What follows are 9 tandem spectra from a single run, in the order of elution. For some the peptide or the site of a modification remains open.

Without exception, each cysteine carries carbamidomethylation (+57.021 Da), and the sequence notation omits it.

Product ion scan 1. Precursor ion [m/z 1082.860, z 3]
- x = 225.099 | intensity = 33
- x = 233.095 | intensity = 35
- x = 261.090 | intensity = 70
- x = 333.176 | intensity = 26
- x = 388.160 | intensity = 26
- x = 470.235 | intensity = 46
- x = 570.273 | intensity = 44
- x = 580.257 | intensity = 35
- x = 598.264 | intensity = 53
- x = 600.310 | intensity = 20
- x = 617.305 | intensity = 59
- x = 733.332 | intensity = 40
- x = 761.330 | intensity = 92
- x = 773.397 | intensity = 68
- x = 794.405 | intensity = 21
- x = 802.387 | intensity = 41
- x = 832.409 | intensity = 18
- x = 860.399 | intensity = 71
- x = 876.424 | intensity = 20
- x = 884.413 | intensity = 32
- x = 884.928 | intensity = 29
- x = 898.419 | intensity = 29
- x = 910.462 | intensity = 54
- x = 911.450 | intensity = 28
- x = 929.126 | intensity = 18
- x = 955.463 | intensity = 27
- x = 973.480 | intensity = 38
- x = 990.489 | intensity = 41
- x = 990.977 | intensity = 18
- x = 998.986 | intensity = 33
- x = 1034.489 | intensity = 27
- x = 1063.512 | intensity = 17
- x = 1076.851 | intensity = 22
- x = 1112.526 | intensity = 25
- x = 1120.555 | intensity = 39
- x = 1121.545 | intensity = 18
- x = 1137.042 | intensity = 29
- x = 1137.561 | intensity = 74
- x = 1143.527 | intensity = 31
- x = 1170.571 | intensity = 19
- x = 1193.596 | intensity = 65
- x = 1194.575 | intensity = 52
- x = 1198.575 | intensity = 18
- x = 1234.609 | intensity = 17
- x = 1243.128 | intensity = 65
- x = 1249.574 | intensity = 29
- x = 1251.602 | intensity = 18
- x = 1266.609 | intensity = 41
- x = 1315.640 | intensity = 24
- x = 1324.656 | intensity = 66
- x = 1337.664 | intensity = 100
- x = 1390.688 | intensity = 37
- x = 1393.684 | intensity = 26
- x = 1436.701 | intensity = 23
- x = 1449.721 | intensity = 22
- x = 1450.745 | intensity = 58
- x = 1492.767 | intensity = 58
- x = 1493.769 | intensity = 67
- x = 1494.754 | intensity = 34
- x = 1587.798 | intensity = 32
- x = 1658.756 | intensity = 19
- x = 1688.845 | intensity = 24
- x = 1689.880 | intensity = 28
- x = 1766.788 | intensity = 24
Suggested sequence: MEISHYVLFEGQSHHIAENIHGVFHADK via the M+1 peak
Confidence: 0.99
Lower-ranked matches: -
Elemental formula: C146H213N41O42S
Backbone bonds with an ion: 18 of 27
Order not fixed by the main ion series: M1-E2, S4-H5, G11-H14, N19-I20, G22-V23, A26-K28
Peak labels: [(1337.66, "y12"), (761.33, "b6"), (1137.56, "y10"), (860.40, "b7"), (261.09, "b2"), (773.40, "y7"), (1324.66, "y23 2+"), (1243.13, "y22 2+"), (1193.60, "y21 2+"), (617.31, "y5"), (1450.75, "y13"), (910.46, "y8"), (598.26, "b5"), (470.24, "y4"), (570.27, "a5"), (990.49, "b17 2+"), (1266.61, "y11"), (733.33, "a6"), (1120.56, "b9"), (973.48, "b8"), (233.10, "a2"), (580.26, "b5-H2O"), (998.99, "y18 2+"), (225.10, "internal SH"), (1587.80, "y14"), (1249.57, "b10"), (1137.04, "y20 2+"), (898.42, "b15 2+"), (955.46, "b8-H2O"), (388.16, "internal SHY"), (333.18, "y3"), (1315.64, "y23-H2O 2+"), (1436.70, "y25 2+"), (1076.85, "precursor-NH3 3+"), (794.41, "y14 2+"), (1658.76, "b14"), (1063.51, "y19 2+"), (1234.61, "y22-NH3 2+")]

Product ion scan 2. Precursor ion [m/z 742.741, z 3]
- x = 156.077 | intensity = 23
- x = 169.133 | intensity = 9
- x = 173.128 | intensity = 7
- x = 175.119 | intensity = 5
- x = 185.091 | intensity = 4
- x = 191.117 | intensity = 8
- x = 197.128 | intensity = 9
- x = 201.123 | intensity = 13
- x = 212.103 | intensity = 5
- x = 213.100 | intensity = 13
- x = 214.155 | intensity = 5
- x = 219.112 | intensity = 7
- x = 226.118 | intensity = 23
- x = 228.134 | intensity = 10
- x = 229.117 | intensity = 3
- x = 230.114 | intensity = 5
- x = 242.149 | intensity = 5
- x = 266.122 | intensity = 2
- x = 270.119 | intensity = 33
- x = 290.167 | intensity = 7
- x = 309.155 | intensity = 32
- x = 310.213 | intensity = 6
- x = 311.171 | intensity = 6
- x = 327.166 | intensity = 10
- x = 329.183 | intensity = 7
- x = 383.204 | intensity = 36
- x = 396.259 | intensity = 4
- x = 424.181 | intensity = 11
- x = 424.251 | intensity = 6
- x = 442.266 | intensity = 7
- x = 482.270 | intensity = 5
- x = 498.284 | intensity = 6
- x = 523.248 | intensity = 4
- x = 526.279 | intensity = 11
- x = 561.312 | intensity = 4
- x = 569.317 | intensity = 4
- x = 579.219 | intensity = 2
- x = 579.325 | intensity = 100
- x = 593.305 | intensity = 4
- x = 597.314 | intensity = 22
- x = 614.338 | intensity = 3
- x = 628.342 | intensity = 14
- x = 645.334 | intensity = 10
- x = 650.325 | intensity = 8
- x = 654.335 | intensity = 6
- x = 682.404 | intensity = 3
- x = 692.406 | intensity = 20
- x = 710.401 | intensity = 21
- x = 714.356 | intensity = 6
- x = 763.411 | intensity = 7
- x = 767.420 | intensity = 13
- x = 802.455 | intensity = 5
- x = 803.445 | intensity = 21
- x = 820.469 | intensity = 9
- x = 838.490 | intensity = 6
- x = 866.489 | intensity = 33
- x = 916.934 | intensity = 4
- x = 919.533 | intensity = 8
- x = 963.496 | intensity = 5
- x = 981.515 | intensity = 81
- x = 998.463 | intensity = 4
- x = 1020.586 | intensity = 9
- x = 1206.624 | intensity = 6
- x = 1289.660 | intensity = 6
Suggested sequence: AFIGHALGVDPQTVQIPVIGGH
Confidence: 0.99
Lower-ranked matches: -
Elemental formula: C102H160N28O28
Backbone bonds with an ion: 17 of 21
Order not fixed by the main ion series: A1-F2, I3-H5, P11-Q12
Peak labels: [(579.33, "y6"), (981.52, "b10"), (383.20, "y4"), (270.12, "y3"), (866.49, "b9"), (309.16, "internal PQT-H2O"), (156.08, "y1"), (226.12, "internal PQ"), (597.31, "b6"), (803.45, "y8-NH3"), (710.40, "b7"), (692.41, "y7"), (201.12, "internal TV"), (767.42, "b8"), (213.10, "y2"), (526.28, "b5"), (645.33, "b13-H2O 2+"), (228.13, "internal VQ"), (327.17, "internal PQT"), (169.13, "internal PV-CO"), (820.47, "y8"), (197.13, "internal PV"), (1020.59, "y10"), (919.53, "y9"), (191.12, "a2"), (173.13, "internal TV-CO"), (290.17, "y6 2+"), (442.27, "internal TVQI"), (219.11, "b2"), (329.18, "internal QTV"), (498.28, "a5"), (310.21, "internal IPV"), (311.17, "internal QTV-H2O"), (654.34, "b13 2+"), (1206.62, "b12"), (1289.66, "b13-H2O"), (838.49, "a9"), (963.50, "b10-H2O"), (212.10, "internal QT-H2O"), (230.11, "internal QT"), (214.16, "internal QI-CO"), (242.15, "internal QI"), (482.27, "y5"), (569.32, "a6"), (614.34, "y12-H2O 2+"), (682.40, "a7"), (266.12, "internal GHA")]

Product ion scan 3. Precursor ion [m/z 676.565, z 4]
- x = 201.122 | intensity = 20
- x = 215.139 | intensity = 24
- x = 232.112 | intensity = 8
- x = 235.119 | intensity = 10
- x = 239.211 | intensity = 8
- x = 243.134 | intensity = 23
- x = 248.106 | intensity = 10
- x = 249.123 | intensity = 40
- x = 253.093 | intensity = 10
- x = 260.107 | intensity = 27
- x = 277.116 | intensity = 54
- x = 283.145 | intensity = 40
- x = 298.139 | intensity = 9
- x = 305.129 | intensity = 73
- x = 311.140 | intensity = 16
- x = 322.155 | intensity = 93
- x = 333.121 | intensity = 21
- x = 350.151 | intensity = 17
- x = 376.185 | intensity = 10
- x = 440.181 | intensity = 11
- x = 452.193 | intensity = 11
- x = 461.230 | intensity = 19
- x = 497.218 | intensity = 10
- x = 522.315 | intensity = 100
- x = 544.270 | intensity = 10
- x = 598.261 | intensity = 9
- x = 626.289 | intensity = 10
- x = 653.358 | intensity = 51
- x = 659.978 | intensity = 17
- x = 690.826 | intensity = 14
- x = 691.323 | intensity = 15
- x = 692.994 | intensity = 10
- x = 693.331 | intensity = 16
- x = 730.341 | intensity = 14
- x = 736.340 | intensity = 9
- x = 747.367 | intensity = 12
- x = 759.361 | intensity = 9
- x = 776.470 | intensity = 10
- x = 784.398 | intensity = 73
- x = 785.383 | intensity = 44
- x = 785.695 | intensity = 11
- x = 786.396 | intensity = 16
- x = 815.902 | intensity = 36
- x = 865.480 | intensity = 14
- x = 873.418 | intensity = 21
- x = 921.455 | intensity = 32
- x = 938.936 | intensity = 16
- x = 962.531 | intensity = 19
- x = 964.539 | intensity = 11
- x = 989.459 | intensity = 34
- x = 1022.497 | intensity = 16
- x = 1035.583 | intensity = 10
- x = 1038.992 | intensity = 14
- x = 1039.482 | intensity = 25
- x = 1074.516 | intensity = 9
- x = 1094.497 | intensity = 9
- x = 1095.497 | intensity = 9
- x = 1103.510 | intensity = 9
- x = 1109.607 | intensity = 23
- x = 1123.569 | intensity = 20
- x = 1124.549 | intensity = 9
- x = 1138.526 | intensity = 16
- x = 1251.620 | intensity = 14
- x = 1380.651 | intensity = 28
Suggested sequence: WYFEVTMDHIEQTTHMMPHLR via the M+1 peak
Confidence: 0.99
Lower-ranked matches: -
Elemental formula: C121H176N32O33S3
Backbone bonds with an ion: 16 of 20
Order not fixed by the main ion series: W1-Y2, P18-R21
Peak labels: [(522.32, "y4"), (322.16, "a2"), (784.40, "y6"), (653.36, "y5"), (283.15, "internal YF-CO"), (815.90, "y13 2+"), (989.46, "y16 2+"), (921.46, "y7"), (1380.65, "y11"), (215.14, "internal IE-CO"), (243.13, "internal IE"), (873.42, "y14 2+"), (201.12, "internal VT"), (1123.57, "y9"), (461.23, "y7 2+"), (659.98, "y16 3+"), (350.15, "b2"), (311.14, "internal YF"), (1022.50, "y8"), (693.33, "y17 3+ 13C"), (938.94, "y15 2+"), (691.32, "y11 2+ 13C"), (690.83, "y11 2+"), (1038.99, "y17 2+"), (1251.62, "y10"), (747.37, "y12 2+"), (440.18, "internal YFE"), (253.09, "internal DH"), (692.99, "y17 3+"), (544.27, "y13 3+"), (626.29, "y15 3+"), (497.22, "b3"), (235.12, "internal PH"), (376.19, "internal FEV"), (1103.51, "y18 2+"), (1094.50, "y18-H2O 2+")]

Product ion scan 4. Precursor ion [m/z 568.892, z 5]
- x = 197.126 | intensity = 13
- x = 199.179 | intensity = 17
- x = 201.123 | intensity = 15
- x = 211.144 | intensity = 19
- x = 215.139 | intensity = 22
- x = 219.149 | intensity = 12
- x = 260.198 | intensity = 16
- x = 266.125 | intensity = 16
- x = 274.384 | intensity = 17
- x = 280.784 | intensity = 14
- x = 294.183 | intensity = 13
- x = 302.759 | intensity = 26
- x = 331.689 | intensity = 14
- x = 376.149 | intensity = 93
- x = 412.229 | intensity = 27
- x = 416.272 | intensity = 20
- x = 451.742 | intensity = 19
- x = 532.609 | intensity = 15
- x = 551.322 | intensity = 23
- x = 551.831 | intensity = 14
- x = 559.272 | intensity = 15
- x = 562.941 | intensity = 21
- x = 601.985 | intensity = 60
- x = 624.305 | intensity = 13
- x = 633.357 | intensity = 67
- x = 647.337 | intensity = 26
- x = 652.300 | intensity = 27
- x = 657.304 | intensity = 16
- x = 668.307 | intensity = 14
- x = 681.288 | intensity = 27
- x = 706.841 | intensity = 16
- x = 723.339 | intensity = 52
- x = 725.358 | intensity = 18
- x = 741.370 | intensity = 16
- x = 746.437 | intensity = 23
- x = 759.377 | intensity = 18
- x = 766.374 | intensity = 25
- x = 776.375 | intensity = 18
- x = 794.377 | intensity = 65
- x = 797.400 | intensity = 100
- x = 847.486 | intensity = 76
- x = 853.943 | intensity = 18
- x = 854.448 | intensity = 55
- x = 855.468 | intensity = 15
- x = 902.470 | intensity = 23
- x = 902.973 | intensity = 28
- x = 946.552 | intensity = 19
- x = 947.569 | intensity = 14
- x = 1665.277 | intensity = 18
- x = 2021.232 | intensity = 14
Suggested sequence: LPYDYAALEPIICREIMELHHQK via the M+1 peak
Confidence: 0.90
Lower-ranked matches: -
Elemental formula: C128H199N33O36S2
Backbone bonds with an ion: 9 of 22
Order not fixed by the main ion series: L1-P2, Y3-Y5, L8-E9, I12-E18, L19-H20, H21-K23
Peak labels: [(797.40, "y12 2+"), (376.15, "internal PYD"), (794.38, "b7"), (601.99, "y14 3+"), (854.45, "y13 2+ 13C"), (723.34, "b6"), (902.97, "y14 2+ 13C"), (412.23, "y3"), (652.30, "b5"), (681.29, "internal PYDYAA"), (766.37, "a7"), (902.47, "y14 2+"), (211.14, "b2"), (853.94, "y13 2+"), (776.38, "b7-H2O"), (331.69, "y5 2+"), (624.31, "a5")]

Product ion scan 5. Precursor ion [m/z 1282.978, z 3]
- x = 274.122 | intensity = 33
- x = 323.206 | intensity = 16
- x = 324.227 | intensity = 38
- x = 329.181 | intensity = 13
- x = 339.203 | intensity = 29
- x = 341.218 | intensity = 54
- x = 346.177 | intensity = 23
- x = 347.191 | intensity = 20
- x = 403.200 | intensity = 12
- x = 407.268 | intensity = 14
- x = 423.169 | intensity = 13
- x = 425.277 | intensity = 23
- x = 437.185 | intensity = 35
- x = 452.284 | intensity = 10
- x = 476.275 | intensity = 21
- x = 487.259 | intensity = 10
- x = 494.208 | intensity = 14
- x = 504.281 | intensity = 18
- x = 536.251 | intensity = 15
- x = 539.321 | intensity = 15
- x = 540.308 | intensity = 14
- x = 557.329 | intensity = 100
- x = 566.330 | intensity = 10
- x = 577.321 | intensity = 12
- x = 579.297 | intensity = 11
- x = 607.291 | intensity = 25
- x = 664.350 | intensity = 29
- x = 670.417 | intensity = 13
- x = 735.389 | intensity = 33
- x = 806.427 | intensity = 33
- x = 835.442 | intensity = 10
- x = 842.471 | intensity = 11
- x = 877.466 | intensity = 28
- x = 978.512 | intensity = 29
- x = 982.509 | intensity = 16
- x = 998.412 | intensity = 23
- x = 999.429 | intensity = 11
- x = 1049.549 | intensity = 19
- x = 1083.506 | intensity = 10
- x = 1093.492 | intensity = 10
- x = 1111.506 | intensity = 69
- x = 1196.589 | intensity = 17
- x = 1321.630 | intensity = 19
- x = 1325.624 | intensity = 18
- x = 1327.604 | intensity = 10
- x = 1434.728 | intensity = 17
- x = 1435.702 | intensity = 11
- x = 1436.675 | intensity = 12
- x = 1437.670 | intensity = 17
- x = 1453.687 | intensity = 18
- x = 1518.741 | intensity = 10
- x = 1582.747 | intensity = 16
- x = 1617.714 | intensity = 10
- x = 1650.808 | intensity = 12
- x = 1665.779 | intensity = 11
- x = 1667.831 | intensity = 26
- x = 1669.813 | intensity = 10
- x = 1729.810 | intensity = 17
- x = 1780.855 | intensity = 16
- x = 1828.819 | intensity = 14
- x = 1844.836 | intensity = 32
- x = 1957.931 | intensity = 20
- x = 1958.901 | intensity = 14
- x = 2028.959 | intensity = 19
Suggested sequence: QVIYPIQLNSSIEWYQNTPPAEHSYSELPLLTN via the M+2 peak
Confidence: 0.80
Lower-ranked matches: QVIYPIQLN[+0.9840]SSIEWYQNTPPAEHSYSELPLLTN via the M+1 peak [0.05]; anything else [0.15]
Peak labels for the leading candidate: [(557.33, "y5"), (341.22, "b3"), (324.23, "internal LPL"), (339.20, "internal PIQ"), (1667.83, "y15"), (425.28, "internal PLLT"), (347.19, "y3"), (1049.55, "y9"), (504.28, "b4"), (323.21, "b3-H2O"), (539.32, "y5-H2O"), (540.31, "y5-NH3"), (329.18, "y3-H2O"), (670.42, "y6"), (1650.81, "y15-NH3"), (1436.68, "y25-H2O 2+"), (842.47, "b7"), (566.33, "internal PIQLN"), (452.28, "internal PIQL"), (487.26, "b4-NH3")]

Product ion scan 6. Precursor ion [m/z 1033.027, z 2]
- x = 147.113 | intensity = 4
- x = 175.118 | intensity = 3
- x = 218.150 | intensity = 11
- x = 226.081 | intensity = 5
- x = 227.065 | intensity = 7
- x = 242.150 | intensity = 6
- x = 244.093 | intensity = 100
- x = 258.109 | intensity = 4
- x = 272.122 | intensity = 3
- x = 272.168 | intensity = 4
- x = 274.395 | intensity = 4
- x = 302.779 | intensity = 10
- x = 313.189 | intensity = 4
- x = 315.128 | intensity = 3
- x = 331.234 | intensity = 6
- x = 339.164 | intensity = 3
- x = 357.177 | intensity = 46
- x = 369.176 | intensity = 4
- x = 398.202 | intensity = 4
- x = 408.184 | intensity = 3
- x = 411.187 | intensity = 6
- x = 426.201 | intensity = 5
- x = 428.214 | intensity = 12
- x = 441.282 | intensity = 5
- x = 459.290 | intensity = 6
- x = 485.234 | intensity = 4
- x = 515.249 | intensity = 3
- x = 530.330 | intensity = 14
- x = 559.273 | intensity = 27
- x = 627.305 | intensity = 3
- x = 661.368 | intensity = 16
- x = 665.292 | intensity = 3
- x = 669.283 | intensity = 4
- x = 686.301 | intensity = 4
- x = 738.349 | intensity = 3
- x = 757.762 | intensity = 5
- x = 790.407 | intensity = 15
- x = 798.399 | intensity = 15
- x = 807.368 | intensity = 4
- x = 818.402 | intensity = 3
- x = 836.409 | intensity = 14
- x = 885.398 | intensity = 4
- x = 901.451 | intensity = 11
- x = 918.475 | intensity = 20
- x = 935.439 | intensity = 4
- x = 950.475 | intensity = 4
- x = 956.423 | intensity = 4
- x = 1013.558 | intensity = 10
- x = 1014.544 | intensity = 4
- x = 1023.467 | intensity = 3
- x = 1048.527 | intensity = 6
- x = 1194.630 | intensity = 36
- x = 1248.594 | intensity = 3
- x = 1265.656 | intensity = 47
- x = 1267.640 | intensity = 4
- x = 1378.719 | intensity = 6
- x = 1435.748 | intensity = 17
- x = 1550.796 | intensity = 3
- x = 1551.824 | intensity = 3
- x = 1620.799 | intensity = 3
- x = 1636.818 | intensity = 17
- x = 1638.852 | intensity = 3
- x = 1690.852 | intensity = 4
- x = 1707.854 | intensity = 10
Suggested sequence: DQLASNGLAYLQEMAQLAK via the M+1 peak
Confidence: 0.99
Lower-ranked matches: -
Elemental formula: C89H146N24O30S
Backbone bonds with an ion: 16 of 18
Order not fixed by the main ion series: D1-Q2, Y10-L11
Peak labels: [(244.09, "b2"), (1265.66, "y11"), (357.18, "b3"), (1194.63, "y10"), (918.48, "y8"), (1435.75, "y13"), (1636.82, "y15"), (661.37, "y6"), (790.41, "y7"), (530.33, "y5"), (428.21, "b4"), (901.45, "y8-NH3"), (218.15, "y2"), (1013.56, "y9-H2O"), (1707.85, "y16"), (227.07, "b2-NH3"), (1378.72, "y12"), (411.19, "b4-NH3"), (242.15, "internal QL"), (459.29, "y4"), (331.23, "y3"), (226.08, "b2-H2O"), (441.28, "y4-H2O"), (669.28, "b7-NH3"), (1014.54, "y9-NH3"), (1690.85, "y16-NH3"), (686.30, "b7"), (313.19, "internal QLA"), (258.11, "internal QE"), (147.11, "y1"), (339.16, "b3-H2O"), (515.25, "b5")]

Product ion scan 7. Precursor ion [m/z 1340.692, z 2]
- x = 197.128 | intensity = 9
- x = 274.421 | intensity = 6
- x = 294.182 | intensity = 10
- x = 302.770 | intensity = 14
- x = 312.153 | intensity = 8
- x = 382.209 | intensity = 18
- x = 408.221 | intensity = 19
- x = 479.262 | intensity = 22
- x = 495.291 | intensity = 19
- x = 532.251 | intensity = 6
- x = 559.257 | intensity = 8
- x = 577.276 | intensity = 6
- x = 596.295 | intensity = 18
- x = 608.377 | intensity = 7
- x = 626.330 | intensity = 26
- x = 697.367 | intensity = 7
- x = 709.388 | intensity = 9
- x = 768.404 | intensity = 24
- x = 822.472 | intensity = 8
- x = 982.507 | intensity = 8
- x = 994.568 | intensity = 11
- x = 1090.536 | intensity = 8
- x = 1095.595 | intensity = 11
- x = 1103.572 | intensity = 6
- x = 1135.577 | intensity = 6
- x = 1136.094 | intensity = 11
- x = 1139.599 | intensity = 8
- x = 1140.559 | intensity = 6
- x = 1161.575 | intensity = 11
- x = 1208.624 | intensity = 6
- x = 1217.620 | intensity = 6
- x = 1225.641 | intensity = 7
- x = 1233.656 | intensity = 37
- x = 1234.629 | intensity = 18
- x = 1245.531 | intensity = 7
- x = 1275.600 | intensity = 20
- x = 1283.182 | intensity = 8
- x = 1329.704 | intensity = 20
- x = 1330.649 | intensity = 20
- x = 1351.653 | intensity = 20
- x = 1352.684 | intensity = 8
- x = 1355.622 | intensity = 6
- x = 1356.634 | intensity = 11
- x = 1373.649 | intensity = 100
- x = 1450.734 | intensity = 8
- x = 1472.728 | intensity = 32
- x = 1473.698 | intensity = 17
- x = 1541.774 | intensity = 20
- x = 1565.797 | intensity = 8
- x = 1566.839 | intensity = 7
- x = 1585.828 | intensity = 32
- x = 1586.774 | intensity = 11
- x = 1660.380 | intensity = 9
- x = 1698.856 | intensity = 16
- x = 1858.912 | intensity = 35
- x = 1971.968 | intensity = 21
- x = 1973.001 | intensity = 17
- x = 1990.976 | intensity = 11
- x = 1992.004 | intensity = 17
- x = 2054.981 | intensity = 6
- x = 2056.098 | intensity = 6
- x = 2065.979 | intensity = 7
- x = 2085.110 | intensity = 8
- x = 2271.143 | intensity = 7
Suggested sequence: DVPVGQLLCIIVPDQGSVAAFANFK with a sodium ion in place of a proton (+21.982 Da) (unlocalised)
Confidence: 0.90
Lower-ranked matches: -
Peak labels: [(1373.65, "y13"), (1233.66, "y23 2+"), (1858.91, "y17"), (1472.73, "y14"), (1585.83, "y15"), (626.33, "y5"), (768.40, "y7"), (479.26, "y4"), (1971.97, "y18"), (1541.77, "b14"), (408.22, "y3"), (495.29, "internal PVGQL"), (382.21, "internal PVGQ"), (596.30, "b6"), (1698.86, "y16"), (1356.63, "y13-NH3"), (1095.60, "b10"), (294.18, "y2"), (709.39, "b7"), (197.13, "internal VP"), (822.47, "b8"), (1139.60, "y11"), (2085.11, "y19"), (982.51, "b9"), (312.15, "b3"), (1283.18, "y24 2+"), (697.37, "y6"), (608.38, "internal PVGQLL"), (1135.58, "y21 2+"), (1355.62, "y13-H2O")]

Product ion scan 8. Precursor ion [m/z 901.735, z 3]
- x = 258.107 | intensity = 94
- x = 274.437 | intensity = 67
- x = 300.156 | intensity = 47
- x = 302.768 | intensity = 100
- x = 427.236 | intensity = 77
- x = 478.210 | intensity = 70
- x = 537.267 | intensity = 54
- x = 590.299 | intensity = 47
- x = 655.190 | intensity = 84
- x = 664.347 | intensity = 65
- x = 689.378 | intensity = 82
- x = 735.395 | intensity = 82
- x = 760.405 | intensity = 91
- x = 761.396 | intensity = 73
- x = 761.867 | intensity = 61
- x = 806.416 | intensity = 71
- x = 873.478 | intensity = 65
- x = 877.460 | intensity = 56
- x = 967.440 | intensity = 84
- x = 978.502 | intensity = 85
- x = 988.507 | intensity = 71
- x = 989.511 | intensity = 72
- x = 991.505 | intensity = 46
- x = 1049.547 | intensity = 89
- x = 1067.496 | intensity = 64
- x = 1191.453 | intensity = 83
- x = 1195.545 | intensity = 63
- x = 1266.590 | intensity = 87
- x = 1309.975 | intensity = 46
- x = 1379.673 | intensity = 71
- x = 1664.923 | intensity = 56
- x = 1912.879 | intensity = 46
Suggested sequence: MESCM[+15.9949]PNLETILAEVDQFVESDK via the M+2 peak
Confidence: 0.60
Lower-ranked matches: M[+15.9949]ESCMPNLETILAEVDQFVESDK via the M+2 peak [0.15]; M[+15.9949]ESCMPN[+0.9840]LETILAEVDQFVESDK via the M+1 peak [0.10]
Peak labels for the leading candidate: [(1266.59, "y11"), (655.19, "b5"), (967.44, "y8"), (1191.45, "b10-H2O"), (1379.67, "y12"), (1195.55, "y10"), (300.16, "internal AEV")]

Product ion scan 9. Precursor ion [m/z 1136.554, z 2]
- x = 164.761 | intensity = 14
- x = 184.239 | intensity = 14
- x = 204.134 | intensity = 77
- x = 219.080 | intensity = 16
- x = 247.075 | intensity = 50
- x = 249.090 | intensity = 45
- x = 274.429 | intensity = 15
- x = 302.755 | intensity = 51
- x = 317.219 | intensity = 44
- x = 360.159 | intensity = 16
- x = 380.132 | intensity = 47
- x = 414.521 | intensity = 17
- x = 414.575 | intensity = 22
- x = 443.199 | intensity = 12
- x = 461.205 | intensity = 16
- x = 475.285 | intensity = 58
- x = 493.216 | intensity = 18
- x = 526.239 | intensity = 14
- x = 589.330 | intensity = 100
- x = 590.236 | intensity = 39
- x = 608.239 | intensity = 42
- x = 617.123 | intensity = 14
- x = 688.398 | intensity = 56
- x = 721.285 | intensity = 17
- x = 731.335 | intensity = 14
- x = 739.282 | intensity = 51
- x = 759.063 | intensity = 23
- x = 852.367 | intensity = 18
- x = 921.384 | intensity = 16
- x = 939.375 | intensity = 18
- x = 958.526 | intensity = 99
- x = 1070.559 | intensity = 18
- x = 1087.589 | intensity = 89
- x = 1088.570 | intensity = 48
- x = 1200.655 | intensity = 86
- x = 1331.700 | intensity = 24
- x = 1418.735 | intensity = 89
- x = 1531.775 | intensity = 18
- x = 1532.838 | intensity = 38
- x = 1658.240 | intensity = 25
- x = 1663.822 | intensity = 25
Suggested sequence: DMITM[+15.9949]MLSMLEGNVVNGTIGK via the M+2 peak
Confidence: 0.98
Lower-ranked matches: -
Elemental formula: C94H164N24O32S4
Backbone bonds with an ion: 14 of 20
Order not fixed by the main ion series: D1-M2, L10-E11, G12-V14, G17-T18, G20-K21
Peak labels: [(589.33, "y6"), (958.53, "y10"), (1418.74, "y14"), (1200.66, "y12"), (204.13, "y2"), (475.29, "y5"), (688.40, "y7"), (739.28, "b6"), (247.08, "b2"), (380.13, "internal TM[+15.9949]M"), (249.09, "internal TM[+15.9949]"), (317.22, "y3"), (608.24, "b5"), (590.24, "b5-H2O"), (1331.70, "y13"), (852.37, "b7"), (493.22, "internal MITM[+15.9949]"), (219.08, "a2"), (461.21, "b4"), (360.16, "b3"), (921.38, "b8-H2O"), (443.20, "b4-H2O")]

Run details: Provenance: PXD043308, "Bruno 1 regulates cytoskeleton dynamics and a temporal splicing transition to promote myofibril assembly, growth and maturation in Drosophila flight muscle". Sampled organism(s): Drosophila melanogaster. The digestion used trypsin. These are HCD spectra acquired on Q Exactive HF.